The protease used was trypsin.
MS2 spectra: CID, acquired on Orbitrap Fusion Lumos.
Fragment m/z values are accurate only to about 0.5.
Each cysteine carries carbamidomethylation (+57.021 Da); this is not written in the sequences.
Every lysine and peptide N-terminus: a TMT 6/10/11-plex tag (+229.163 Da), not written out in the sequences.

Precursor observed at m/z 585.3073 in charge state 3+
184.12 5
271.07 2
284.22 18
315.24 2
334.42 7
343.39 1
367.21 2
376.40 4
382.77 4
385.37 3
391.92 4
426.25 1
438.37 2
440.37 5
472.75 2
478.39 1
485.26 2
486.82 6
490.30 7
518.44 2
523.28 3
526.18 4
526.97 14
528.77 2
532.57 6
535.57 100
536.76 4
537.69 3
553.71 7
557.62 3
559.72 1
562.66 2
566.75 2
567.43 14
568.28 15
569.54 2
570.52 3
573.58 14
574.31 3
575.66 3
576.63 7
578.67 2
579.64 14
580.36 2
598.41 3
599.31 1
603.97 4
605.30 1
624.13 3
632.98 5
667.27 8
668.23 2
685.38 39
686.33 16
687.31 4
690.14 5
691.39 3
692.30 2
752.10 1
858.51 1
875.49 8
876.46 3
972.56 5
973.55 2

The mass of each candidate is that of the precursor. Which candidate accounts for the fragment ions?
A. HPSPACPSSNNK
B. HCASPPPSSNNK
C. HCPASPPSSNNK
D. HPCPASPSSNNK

The answer is B, HCASPPPSSNNK. In terms of matched b and y ions, the counts are 15 for A, 22 for B, 18 for C and 14 for D.

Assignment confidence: very strong
Fragment assignments: {"184.12": "b1++", "367.21": "b1", "376.40": "y1", "438.37": "y6++", "440.37": "b6++", "486.82": "y7++", "490.30": "y2", "535.57": "y8++", "579.64": "p-H2O+++", "598.41": "b3", "599.31": "b3 isotope", "632.98": "b10++", "667.27": "b4-H2O", "668.23": "b4-H2O isotope", "685.38": "b4", "686.33": "b4 isotope", "875.49": "y6", "876.46": "y6 isotope", "972.56": "y7", "973.55": "y7 isotope"}